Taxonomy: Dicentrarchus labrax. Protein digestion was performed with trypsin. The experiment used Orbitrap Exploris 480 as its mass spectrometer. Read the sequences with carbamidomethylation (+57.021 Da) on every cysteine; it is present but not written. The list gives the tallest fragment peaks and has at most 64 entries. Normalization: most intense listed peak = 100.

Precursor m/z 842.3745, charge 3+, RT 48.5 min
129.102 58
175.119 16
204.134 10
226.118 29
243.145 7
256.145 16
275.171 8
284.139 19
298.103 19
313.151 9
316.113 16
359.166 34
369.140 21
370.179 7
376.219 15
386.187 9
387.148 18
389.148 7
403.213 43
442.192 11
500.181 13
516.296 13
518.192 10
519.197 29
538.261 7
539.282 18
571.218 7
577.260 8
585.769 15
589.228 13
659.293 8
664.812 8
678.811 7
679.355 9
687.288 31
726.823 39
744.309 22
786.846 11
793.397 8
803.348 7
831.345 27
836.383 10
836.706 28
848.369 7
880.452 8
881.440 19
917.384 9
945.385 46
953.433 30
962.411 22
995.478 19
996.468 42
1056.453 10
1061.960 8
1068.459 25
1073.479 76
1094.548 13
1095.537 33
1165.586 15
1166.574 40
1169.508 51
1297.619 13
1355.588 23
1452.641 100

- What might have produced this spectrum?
  RSDCPAGSNKPWTDCNYLPMR - firm, 99%

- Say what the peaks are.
  - y1 +R, 175.119
- y3 +PM, 403.213
- y4 +L, 516.296
- y5 +Y, 679.355
- y6 +N, 793.397
- y7 +C, 953.433
- y8 +D, 1068.459
- y9 +T, 1169.508
- y10 +W, 1355.588
- y11 +P, 1452.641
- y11(2+), 726.823
- b3 +RSD, 359.166
- b4 +C, 519.197
- b6 +PA, 687.288
- b7 +G, 744.309
- b8 +S, 831.345
- b9 +N, 945.385
- b10 +K, 1073.479
- b11(2+) +P, 585.769
- b12(2+) +W, 678.811
- b14(2+) +TD, 786.846
- b18(2+), 1061.960
- y3-NH3, 386.187
- b10-NH3, 1056.453
- b11-NH3(2+), 577.260
- a6, 659.293
- a8, 803.348
- a9, 917.384
- precursor-NH3(3+), 836.706
- internal PAG, 226.118
- internal NK, 243.145
- internal PW-CO, 256.145
- internal PW, 284.139
- internal PAGS, 313.151
Further peaks fit a co-eluting peptide: EADAMAVDGGQVYTAGK (2+), giving y2 204.134, y3 275.171, b3 316.113, y4 376.219, b4 387.148, b5 518.192, y5 539.282, b6 589.228, y9 880.452, y10 995.478, y11 1094.548, y12 1165.586